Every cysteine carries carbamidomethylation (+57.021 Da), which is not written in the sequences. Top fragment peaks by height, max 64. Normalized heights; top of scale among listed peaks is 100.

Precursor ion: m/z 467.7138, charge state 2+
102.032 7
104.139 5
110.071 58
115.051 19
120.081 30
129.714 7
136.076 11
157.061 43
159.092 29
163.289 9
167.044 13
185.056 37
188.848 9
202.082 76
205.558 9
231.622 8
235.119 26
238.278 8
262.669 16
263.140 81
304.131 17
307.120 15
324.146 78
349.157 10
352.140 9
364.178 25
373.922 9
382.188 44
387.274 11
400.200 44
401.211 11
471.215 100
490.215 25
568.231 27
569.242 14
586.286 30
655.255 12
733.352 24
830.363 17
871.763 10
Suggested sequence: SNFWHPF (0.90)
Modifications: none | Formula: C47H55N11O10 | Calculated mass: 933.4133 Da | Precursor error: -0.3 ppm | Cleavages seen: 4 of 6 | From protein: L-lysine--8-amino-7-oxononanoate transaminase (bioK2, A0A0D8FS89) | Protein positions: 2-8 | Cleavage: one end was not made by the enzyme | Residues whose order the peaks leave open: S1-N2, P6-F7
Annotated peaks:
- 471.215: int FWH
- 263.140: y_2
- 324.146: int WH
- 202.082: b_2
- 110.071: imm H
- 382.188: y_3-H2O
- 400.200: y_3
- 185.056: b_2-NH3
- 586.286: y_4
- 120.081: imm F
- 159.092: imm W
- 235.119: int HP
- 733.352: y_5
- 830.363: y_6-NH3
- 655.255: b_5-NH3
- 349.157: b_3

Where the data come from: Origin (species): Ferrimicrobium acidiphilum DSM 19497. Sample details: strain: DSM 19497; material: cells. For digestion, trypsin was used. Spectra were acquired by HCD fragmentation; the instrument was Orbitrap Fusion.